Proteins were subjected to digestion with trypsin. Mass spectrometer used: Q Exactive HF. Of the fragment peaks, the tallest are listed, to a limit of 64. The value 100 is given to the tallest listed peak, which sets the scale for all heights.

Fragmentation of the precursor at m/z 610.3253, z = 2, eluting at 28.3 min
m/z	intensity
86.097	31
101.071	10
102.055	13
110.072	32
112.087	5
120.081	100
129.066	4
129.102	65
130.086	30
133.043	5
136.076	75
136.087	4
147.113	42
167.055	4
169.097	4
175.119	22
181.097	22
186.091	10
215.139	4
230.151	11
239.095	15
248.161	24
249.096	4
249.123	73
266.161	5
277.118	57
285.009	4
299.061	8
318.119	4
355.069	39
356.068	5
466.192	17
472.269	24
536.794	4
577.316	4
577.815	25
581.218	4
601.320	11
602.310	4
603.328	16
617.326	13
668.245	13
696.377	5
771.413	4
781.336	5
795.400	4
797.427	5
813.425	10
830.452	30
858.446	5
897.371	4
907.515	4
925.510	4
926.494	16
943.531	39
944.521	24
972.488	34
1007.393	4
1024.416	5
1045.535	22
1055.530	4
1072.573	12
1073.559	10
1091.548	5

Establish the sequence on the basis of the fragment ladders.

The precursor ion (m/z 610.3253, charge 2+) has a neutral mass of 1218.636 Da.

y ions read from the C-terminal end; the starting point is water plus a proton (19.018):
y1 147.113: +128.095 = K
y2 248.161: +101.048 = T
y 617.326: +369.165 = residues not identified by this step
y 830.452: +213.126 = possibly G + R, or N + V (order not shown)
y 943.531: +113.079 = L/I
y 1072.573: +129.042 = E
Gap between the last y ion and the whole peptide (MH+): 147.07 = F

b series (read from the N-terminus; start 1.007, a proton):
b2 277.118: +276.111 = possibly E + F (order not shown)
b 603.328: +326.210 = residues not identified by this step
b 771.413: +168.085 = possibly A + P (order not shown)
b 858.446: +87.033 = S
b 972.488: +114.042 = N
From: last b ion; to: whole peptide (MH+ - H2O); difference: 229.14 = possibly K + T (order not shown)

What the steps support is FEL<gap 213.126><gap 168.085>SNTK; they leave the rest open. Any L could be I.

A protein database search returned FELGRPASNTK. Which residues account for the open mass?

213.126 Da is GR, whose residues add up to 213.123.
168.085 Da is PA, whose residues add up to 168.090.
Peptide mass: 1218.636 Da (calculated).

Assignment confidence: confident, 99%
Assigned peaks:
immonium L/I: 86.097
immonium E: 102.055
immonium R-NH3: 112.087
immonium F: 120.081
y1-H2O: 129.102
y1-NH3: 130.086
y1: 147.113
internal-PA: 169.097
y2-H2O: 230.151
y2: 248.161
a2: 249.123
b2: 277.118
y9 2+: 472.269
y10 2+: 536.794
p-H2O 2+: 601.320
b5: 603.328
y6: 617.326
b7: 771.413
y8-NH3: 813.425
y8: 830.452
b8: 858.446
y9: 943.531
b9: 972.488
b10-H2O: 1055.530
y10: 1072.573
Likely interfering peptide: YC[+57.0215]VDHKQDISDMC[+57.0215]R (3+, m/z 609.59): y1 175.119, y3 466.192, y4 581.218, y5 668.245, y6 781.336, y8 1024.416